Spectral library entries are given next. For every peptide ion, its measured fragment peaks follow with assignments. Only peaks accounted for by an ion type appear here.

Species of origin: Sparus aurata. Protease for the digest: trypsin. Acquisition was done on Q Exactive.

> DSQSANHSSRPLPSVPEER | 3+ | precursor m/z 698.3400
175.071	25	a2
175.118	42	y1
185.055	13	b2-H2O
198.086	8	int. SQ-H2O
203.065	14	b2
216.097	15	int. SQ
227.102	13	int. PE
304.160	59	y2
313.113	17	b3-H2O
331.124	7	b3
400.145	9	b4-H2O
407.206	15	y7^2+
418.155	11	b4
513.228	10	y4-NH3
530.255	18	y4
535.732	12	b10^2+
588.298	17	y16^3+
630.985	7	y17^3+
633.839	11	y11^2+
640.798	12	b12^2+
659.994	17	y18^3+
660.328	23	y18^3+ M+1
677.357	46	y12^2+
692.331	23	prec-H2O^3+
692.663	39	prec-NH3^3+
745.884	43	y13^2+
802.907	56	y14^2+
813.408	42	y7
829.913	9	y15-NH3^2+
838.425	59	y15^2+
872.934	9	y16-H2O^2+
873.431	20	y16-NH3^2+
881.941	100	y16^2+
895.425	8	b17^2+
895.927	11	b17^2+ M+1
937.455	14	y17-NH3^2+
945.967	17	y17^2+
1023.547	15	y9
Match confidence: 99%

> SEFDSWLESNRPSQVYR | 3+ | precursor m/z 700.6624
159.091	38	immonium W
175.118	32	y1
189.086	70	a2
217.081	71	b2
553.785	24	y9^2+
618.307	36	y10^2+
674.849	73	y11^2+
749.392	13	y6
767.888	45	y12^2+
811.403	79	y13^2+
868.917	75	y14^2+
942.443	100	y15^2+
Match confidence: 99%

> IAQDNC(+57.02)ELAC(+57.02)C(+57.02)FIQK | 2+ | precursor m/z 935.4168
129.102	64	y1-H2O
130.086	23	y1-NH3
133.042	19	immonium C(cam)
147.112	40	y1
157.133	29	a2
185.127	26	b2
200.102	17	int. AQ
215.138	35	int. EL-CO
242.149	23	int. IQ
243.133	17	int. EL
244.092	28	int. QD
257.160	46	y2-H2O
258.144	56	y2-NH3
275.170	66	y2
313.185	21	b3
315.129	22	int. AQD
388.254	42	y3
392.104	15	int. AC(+57.02)C(+57.02)
535.322	23	y4
539.171	18	int. AC(+57.02)C(+57.02)F
542.256	20	b5
695.353	31	y5
855.380	84	y6
926.417	100	y7
1039.504	62	y8
1168.535	26	y9
1328.571	18	y10
1442.604	29	y11
1557.638	34	y12
Match confidence: 99%